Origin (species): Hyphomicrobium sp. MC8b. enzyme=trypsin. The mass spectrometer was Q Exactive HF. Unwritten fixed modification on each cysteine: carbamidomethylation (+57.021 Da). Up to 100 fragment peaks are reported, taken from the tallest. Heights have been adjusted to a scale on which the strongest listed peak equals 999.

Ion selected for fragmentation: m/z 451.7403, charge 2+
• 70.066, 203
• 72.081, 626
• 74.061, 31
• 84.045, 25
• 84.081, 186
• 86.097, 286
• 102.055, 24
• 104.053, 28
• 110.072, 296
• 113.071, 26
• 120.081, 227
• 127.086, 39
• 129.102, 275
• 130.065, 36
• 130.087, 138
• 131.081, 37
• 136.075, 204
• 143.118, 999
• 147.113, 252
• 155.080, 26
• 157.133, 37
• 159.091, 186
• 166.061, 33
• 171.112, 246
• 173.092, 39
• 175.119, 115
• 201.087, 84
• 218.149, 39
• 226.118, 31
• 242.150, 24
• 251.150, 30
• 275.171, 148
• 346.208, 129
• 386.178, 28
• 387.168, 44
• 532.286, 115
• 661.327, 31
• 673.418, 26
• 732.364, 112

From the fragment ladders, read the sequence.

In neutral form, the 2+ precursor at m/z 451.7403 has a mass of 901.466 Da.

For the y series, read from the C-terminus and start from water plus a proton (19.018):
y1 147.113: +128.095 = K
y2 218.149: +71.036 = A
y3 275.171: +57.022 = G
y4 346.208: +71.037 = A
y5 532.286: +186.078 = W
y6 661.327: +129.041 = E
y7 732.364: +71.037 = A
From the final y ion to the full peptide (MH+): 170.11 = perhaps A + V, or G + L/I (order unknown)

b series, reading in from the N-terminus, initial value a proton (1.007):
b2 171.112: +170.105 = perhaps A + V, or G + L/I (order unknown)
b3 242.150: +71.038 = A

These singly charged ions give only part of the sequence: [gap 170.105]AEWAGAK.

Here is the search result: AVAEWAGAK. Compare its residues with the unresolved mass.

- AV: calculated 170.106, observed 170.105
The peptide's calculated mass is 901.466 Da.

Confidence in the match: 0.99
Fragment annotation: 147.113 y1; 218.149 y2; 275.171 y3; 346.208 y4; 532.286 y5; 661.327 y6; 732.364 y7; 171.112 b2; 242.150 b3; 129.102 y1-H2O; 130.087 y1-NH3; 143.118 a2; 173.092 AE-CO internal; 201.087 AE internal; 386.178 WAGA internal; 387.168 AEW internal; 72.081 immonium V; 84.045 immonium E-H2O; 84.081 immonium K-NH3; 102.055 immonium E; 159.091 immonium W